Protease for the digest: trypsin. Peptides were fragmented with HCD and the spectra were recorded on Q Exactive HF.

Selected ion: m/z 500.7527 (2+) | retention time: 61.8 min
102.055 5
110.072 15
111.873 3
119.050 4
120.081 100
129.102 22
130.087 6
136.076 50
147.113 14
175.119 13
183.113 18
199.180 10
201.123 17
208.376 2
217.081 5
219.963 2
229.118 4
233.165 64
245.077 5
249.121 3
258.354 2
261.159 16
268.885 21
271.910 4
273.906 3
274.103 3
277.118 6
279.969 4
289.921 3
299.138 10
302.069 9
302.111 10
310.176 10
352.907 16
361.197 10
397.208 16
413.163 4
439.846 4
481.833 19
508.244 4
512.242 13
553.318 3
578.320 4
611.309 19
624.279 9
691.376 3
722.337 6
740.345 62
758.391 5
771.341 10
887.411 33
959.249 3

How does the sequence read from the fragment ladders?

Precursor m/z 500.7527, charge 2+, neutral mass 999.491 Da.

y ions: C-terminus first, starting mass water plus a proton (19.018):
y1 147.113: +128.095 = K
y2 310.176: +163.063 = Y
y3 397.208: +87.032 = S
y5 611.309: +214.101 = possibly D + V (order not shown)
y6 740.345: +129.036 = E
y7 887.411: +147.066 = F
The whole peptide (MH+) lies 113.09 above the last y ion, matching L/I

Reading, N- to C-terminus: LFE(214.101 Da)SYK (unresolved stretches are given as masses). Read L as L or I.

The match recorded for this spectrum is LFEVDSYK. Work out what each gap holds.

VD accounts for the 214.101 gap (calc. 214.095).
Peptide mass: 999.491 Da (calculated).

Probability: 99%
Fragment assignments: [(147.11, "y1"), (310.18, "y2"), (397.21, "y3"), (611.31, "y5"), (740.35, "y6"), (887.41, "y7"), (261.16, "b2"), (129.10, "y1-H2O"), (130.09, "y1-NH3"), (722.34, "y6-H2O"), (233.17, "a2"), (201.12, "EV-CO internal"), (229.12, "EV internal"), (249.12, "FE-CO internal"), (277.12, "FE internal"), (102.06, "E immonium"), (120.08, "F immonium"), (136.08, "Y immonium")]